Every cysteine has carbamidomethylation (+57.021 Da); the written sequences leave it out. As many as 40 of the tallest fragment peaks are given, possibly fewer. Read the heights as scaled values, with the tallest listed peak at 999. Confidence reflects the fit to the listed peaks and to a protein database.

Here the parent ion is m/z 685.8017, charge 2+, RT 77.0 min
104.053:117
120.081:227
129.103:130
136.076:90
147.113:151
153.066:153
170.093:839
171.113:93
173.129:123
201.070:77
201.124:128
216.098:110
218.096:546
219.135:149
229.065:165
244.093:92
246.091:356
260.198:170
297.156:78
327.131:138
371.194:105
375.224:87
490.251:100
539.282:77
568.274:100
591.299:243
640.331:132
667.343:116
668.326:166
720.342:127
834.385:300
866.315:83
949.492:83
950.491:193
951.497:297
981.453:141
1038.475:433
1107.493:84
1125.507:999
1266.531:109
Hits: {"NMSGFNETDDLK": "99%"}
Modified residues: none
Share of listed intensity explained: 58%
Bond coverage: 10 of 11
From protein: Plastin-3 (PLS3, P13797)
Protein's organism: Homo sapiens
Interpreted peaks: y10 (1125.51) | a2 (218.10) | y9 (1038.48) | b2 (246.09) | y7 (834.39) | y5 (591.30) | imm F (120.08) | y2 (260.20) | b2-NH3 (229.07) | y1 (147.11) | y8 (981.45) | y1-H2O (129.10) | y6 (720.34) | imm M (104.05) | internal NE-CO (216.10) | y4 (490.25) | internal NE (244.09) | y3 (375.22) | y10-H2O (1107.49)

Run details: Sample organism: Homo sapiens. Fragmented using HCD.